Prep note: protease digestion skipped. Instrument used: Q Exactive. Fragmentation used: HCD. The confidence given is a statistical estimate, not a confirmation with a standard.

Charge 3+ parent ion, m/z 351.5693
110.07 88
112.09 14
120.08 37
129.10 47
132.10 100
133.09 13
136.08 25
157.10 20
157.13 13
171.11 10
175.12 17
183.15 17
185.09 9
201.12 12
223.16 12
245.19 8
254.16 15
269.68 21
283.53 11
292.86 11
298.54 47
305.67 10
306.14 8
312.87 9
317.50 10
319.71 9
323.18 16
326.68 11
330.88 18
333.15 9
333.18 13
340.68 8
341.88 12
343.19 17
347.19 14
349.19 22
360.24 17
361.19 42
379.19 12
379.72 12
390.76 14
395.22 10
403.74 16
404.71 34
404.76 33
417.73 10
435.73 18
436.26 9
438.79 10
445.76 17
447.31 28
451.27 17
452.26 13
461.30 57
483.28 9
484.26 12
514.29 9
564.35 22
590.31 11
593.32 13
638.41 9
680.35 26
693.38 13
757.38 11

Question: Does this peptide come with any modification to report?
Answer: No reportable modification.

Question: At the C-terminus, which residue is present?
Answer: Leucine or isoleucine (L/I)

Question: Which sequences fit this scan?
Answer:
  RPKQKVALL (confidence 0.99)

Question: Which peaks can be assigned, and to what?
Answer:
112.09	Imm-R-NH3
132.10	y1
245.19	y2
254.16	b2
319.71	b5++
360.24	b6-H2O++
404.76	b7++
461.30	b8++
638.41	b5

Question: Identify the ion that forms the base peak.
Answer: At m/z 132.10 the ion is y1, which denotes the last residue (L), charge 1+.

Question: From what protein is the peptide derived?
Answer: Chromosome transmission fidelity protein 18 homolog (CHTF18, Q8WVB6), residues 364 to 372.

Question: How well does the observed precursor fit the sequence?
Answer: Calculation gives m/z 351.5695, hence an error of -0.5 ppm.

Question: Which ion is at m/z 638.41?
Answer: The signal at m/z 638.41 is annotated b5: the first 5 residues (RPKQK), charge 1+.